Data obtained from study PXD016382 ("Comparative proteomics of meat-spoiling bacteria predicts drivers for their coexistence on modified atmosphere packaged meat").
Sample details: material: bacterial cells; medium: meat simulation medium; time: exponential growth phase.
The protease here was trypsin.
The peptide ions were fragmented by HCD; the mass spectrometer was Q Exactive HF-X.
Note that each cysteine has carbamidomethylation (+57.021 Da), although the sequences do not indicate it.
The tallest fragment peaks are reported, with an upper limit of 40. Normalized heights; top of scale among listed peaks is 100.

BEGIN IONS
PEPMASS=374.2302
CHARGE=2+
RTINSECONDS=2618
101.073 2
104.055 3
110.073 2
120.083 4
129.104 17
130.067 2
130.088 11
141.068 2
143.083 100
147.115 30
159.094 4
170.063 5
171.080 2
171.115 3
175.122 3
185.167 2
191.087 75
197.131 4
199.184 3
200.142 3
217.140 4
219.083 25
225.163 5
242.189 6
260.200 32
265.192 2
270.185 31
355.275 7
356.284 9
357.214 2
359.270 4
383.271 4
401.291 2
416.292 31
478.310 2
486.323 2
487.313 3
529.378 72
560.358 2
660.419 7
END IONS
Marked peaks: 147.115 = y1+ +K, 260.200 = y2+ +I, 359.270 = y3+ +V, 416.292 = y4+ +G, 529.378 = y5+ +L, 265.192 = y5++, 660.419 = y6+ +M, 219.083 = b2+ +SM, 129.104 = y1-H2O+, 130.088 = y1-NH3+, 242.189 = y2-H2O+, 191.087 = a2+, 171.115 = int LG, 270.185 = int LGV, 383.271 = int LGVI, 104.055 = imm(M)
Likeliest peptide: SMLGVIK - confident
Elemental formula: C33H62N8O9S; Calculated monoisotopic mass: 746.4360 Da; Bond coverage: 6 of 6; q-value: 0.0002; Protein: Metal ABC transporter ATP-binding protein (RAK27_11220, A0AAW9K7K1); Position in protein: 46-52; Organism: Carnobacterium maltaromaticum; Precursor neutral mass: 746.446 Da; Order not shown by the fragments: none